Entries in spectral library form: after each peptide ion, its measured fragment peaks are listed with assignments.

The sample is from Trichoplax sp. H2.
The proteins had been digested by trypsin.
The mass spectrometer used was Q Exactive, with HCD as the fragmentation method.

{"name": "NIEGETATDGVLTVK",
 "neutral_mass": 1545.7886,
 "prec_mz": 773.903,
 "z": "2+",
 "peaks": [[129.10, 15, "y(1)-H2O"], [130.09, 10, "y(1)-NH3"], [133.04, 14], [136.08, 13], [147.11, 21, "y(1)"], [175.12, 31], [183.11, 10], [184.07, 4], [198.09, 7], [200.14, 100, "a(2)"], [212.07, 10], [213.09, 4], [228.13, 32, "b(2)"], [229.09, 36], [235.14, 8], [260.20, 11], [288.20, 12], [289.10, 29], [311.13, 4], [328.16, 18], [329.09, 12], [335.15, 35], [343.14, 4], [347.23, 13, "y(3)"], [355.11, 34], [357.18, 5, "b(3)"], [373.12, 22], [390.14, 22], [410.17, 12], [434.22, 14], [442.20, 4], [444.32, 9], [460.31, 5, "y(4)"], [470.19, 8], [501.17, 68], [505.25, 18], [555.22, 4], [558.30, 5, "y(11)-H2O^2+"], [572.25, 14], [589.30, 4], [589.85, 14], [600.24, 42], [616.40, 13, "y(6)"], [713.32, 5], [720.34, 33], [733.39, 8], [817.36, 9], [832.47, 8, "y(8)"], [834.39, 45], [851.39, 5], [903.51, 9, "y(9)"], [930.44, 10], [934.50, 12], [947.47, 48], [1004.54, 25], [1006.53, 4], [1046.54, 15], [1103.54, 4], [1104.60, 9], [1174.56, 5], [1190.62, 14, "y(12)"], [1218.66, 20], [1287.63, 14], [1319.67, 21, "y(13)"]]}
Confidence: firm, 99%

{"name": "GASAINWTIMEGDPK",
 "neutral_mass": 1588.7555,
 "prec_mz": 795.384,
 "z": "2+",
 "peaks": [[120.08, 34], [127.09, 58], [129.07, 8, "b(2)"], [129.10, 44, "y(1)-H2O"], [130.09, 26, "y(1)-NH3"], [136.08, 16], [147.11, 57, "y(1)"], [155.08, 48], [172.11, 30], [175.12, 23], [198.09, 23, "b(3)-H2O"], [200.10, 9], [212.10, 34], [216.10, 21, "b(3)"], [224.10, 17], [226.08, 20], [228.13, 16], [243.11, 9], [244.09, 64], [244.17, 76, "y(2)"], [246.18, 47], [269.12, 44, "b(4)-H2O"], [271.14, 16], [281.12, 30], [287.13, 30, "b(4)"], [299.13, 28], [339.17, 9], [345.25, 9], [357.18, 43], [382.17, 8], [384.15, 8], [416.29, 23], [473.23, 29], [531.31, 8], [570.29, 8], [604.34, 16], [610.28, 18], [628.29, 17], [659.37, 19], [675.38, 30], [757.35, 9], [758.44, 9], [774.44, 9], [775.45, 22], [777.40, 17], [777.89, 23], [785.91, 16], [786.41, 22], [789.38, 8, "y(7)"], [815.46, 100], [845.48, 32], [890.43, 24, "y(8)"], [917.52, 15], [962.52, 70], [1003.54, 8], [1004.56, 31], [1075.61, 24], [1076.49, 9, "y(9)"], [1119.58, 40], [1190.61, 46], [1232.68, 28], [1233.66, 9], [1291.69, 33], [1435.73, 20]]}
Confidence: firm, 99%

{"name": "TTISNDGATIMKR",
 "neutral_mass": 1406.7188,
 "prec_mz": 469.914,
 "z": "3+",
 "peaks": [[69.07, 2], [70.06, 11], [72.08, 12], [74.06, 8, "a(1)"], [84.04, 5], [84.08, 9, "Imm-K-NH3"], [86.10, 57, "Imm-L/I"], [86.10, 4], [86.10, 1], [87.05, 3, "Imm-N"], [88.04, 2, "Imm-D"], [96.76, 1], [101.07, 3], [101.11, 1, "Imm-K"], [102.05, 3], [104.05, 1, "Imm-M"], [110.07, 4], [112.08, 2], [120.08, 8], [129.10, 17], [130.09, 16], [136.08, 13], [141.06, 2], [147.11, 7], [157.10, 5], [159.08, 3], [173.13, 6], [175.11, 8, "a(2)"], [175.12, 8, "y(1)"], [185.09, 3, "b(2)-H2O"], [187.07, 2], [187.11, 1], [187.14, 9], [199.18, 4], [201.12, 5], [202.08, 2], [203.10, 6, "b(2)"], [219.15, 1], [226.15, 12], [227.18, 4], [244.17, 100], [283.14, 3], [388.73, 2, "y(7)^2+"], [434.25, 4, "y(3)"], [461.80, 3], [467.73, 2], [538.27, 2, "y(10)-NH3^2+"], [546.78, 4, "y(10)^2+"], [638.34, 2], [648.40, 2]]}
Confidence: firm, 99%

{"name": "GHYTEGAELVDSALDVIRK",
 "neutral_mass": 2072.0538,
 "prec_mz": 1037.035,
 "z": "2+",
 "peaks": [[147.11, 5, "y(1)"], [167.09, 17, "a(2)"], [169.10, 7], [173.13, 6], [175.12, 19], [178.06, 16], [187.14, 6], [195.09, 100, "b(2)"], [201.12, 5], [215.14, 14], [240.13, 8], [244.09, 6], [258.14, 5], [261.97, 5], [288.20, 23], [298.14, 6], [303.21, 14, "y(2)"], [340.14, 6, "b(3)-H2O"], [353.22, 5], [358.15, 73, "b(3)"], [387.19, 13, "DSAL internal"], [459.20, 20, "b(4)"], [515.36, 45, "y(4)"], [570.23, 25, "b(5)-H2O"], [588.24, 30, "b(5)"], [630.39, 6, "y(5)"], [645.26, 6, "b(6)"], [667.83, 6], [698.29, 5, "b(7)-H2O"], [716.29, 25, "b(7)"], [739.40, 7], [787.41, 5], [845.33, 23, "b(8)"], [901.54, 49, "y(8)"], [920.50, 12], [939.99, 25, "y(17)^2+"], [955.47, 7, "b(18)-NH3^2+"], [958.42, 21, "b(9)"], [963.97, 12, "b(18)^2+"], [972.98, 12], [1015.49, 7], [1016.58, 24, "y(9)"], [1017.56, 6], [1019.51, 37], [1021.55, 6], [1028.02, 38, "p-H2O^2+"], [1047.54, 21], [1057.48, 21, "b(10)"], [1115.64, 36, "y(10)"], [1172.52, 20, "b(11)"], [1221.68, 5], [1228.73, 22, "y(11)"], [1229.70, 6], [1334.67, 43], [1357.75, 18, "y(12)"], [1361.71, 6], [1428.78, 6, "y(13)"], [1485.82, 39, "y(14)"], [1573.79, 12], [1614.88, 14, "y(15)"], [1615.86, 6], [1715.89, 24, "y(16)"], [1716.92, 20], [1878.95, 17, "y(17)"]]}
Confidence: firm, 99%

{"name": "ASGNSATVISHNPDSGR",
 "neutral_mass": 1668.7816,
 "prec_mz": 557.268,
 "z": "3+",
 "peaks": [[77.16, 6], [83.06, 27], [84.05, 6], [84.08, 61], [86.10, 49, "Imm-L/I"], [87.06, 17, "Imm-N"], [91.05, 6], [94.29, 6], [96.76, 36], [101.07, 6], [102.06, 6], [104.68, 6], [110.07, 69, "Imm-H"], [113.07, 25], [120.08, 13], [129.10, 100], [130.09, 13], [131.08, 71, "a(2)"], [133.04, 9], [136.08, 14], [141.07, 13, "b(2)-H2O"], [147.11, 29], [153.07, 7], [159.08, 61, "b(2)"], [172.07, 6, "GN internal"], [173.13, 17, "TV-CO internal"], [175.12, 33, "y(1)"], [178.06, 32], [185.16, 10], [198.09, 10, "b(3)-H2O"], [201.12, 30, "TV internal"], [202.08, 8, "NS internal"], [207.11, 13], [241.09, 7, "SGN-H2O internal"], [254.15, 8], [259.10, 15, "SGN internal"], [260.12, 11, "SAT internal"], [270.21, 7], [285.12, 10], [319.17, 52, "y(3)"], [341.18, 9], [372.15, 8], [391.68, 8, "y(7)^2+"], [435.20, 11, "y(8)^2+"], [440.71, 26], [531.25, 37, "y(5)"], [564.29, 9], [582.78, 9, "y(11)-H2O^2+"], [591.79, 31, "y(11)^2+"], [627.31, 12, "y(12)^2+"], [645.29, 33, "y(6)"], [670.83, 37, "y(13)^2+"], [679.32, 8], [782.34, 11, "y(7)"], [791.38, 14], [800.86, 10], [869.38, 34, "y(8)"], [982.46, 12, "y(9)"], [1007.01, 8]]}
Confidence: firm, 99%